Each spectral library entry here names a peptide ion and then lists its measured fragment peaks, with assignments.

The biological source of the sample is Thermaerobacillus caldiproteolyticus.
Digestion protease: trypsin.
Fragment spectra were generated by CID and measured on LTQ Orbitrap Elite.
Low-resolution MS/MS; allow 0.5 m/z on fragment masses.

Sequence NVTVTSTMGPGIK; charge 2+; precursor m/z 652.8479
186.20; I=3 <a2>
214.03; I=9 <b2>
254.23; I=10
297.15; I=11 <b3-H2O>
315.09; I=4 <b3>
396.21; I=19 <b4-H2O>
414.28; I=13 <b4 or y4>
435.24; I=100
435.99; I=3
442.24; I=4
454.15; I=7
469.28; I=4
471.30; I=18 <y5>
472.24; I=25
497.30; I=5 <b5-H2O>
504.28; I=5
515.29; I=11 <b5>
516.16; I=4 <b5 isotope>
524.25; I=7
525.26; I=4
537.34; I=7
539.22; I=7
540.31; I=3
542.09; I=4
543.58; I=5
544.41; I=8
546.32; I=5 <y11++>
552.83; I=7
566.27; I=4
602.36; I=13 <y6 or b6>
603.73; I=5
607.27; I=4
609.33; I=5
616.35; I=6
617.32; I=4
621.15; I=4
622.28; I=3
623.22; I=4
626.31; I=5
631.13; I=4
634.37; I=10
635.26; I=38
636.33; I=7
643.37; I=22
644.16; I=42 <parent-H2O++>
685.41; I=6
703.42; I=11 <y7 or b7>
745.36; I=20
746.36; I=5
754.38; I=4
790.49; I=25 <y8>
791.47; I=4 <y8 isotope>
816.41; I=5 <b8-H2O>
834.45; I=7 <b8>
846.49; I=4
847.42; I=4
873.45; I=5
891.49; I=64 <y9>
892.51; I=18 <y9 isotope>
990.54; I=18 <y10>
991.51; I=7 <y10 isotope>
1091.63; I=54 <y11>
1092.68; I=15 <y11 isotope>
1158.60; I=8 <b12>
Estimated confidence: firm, 99%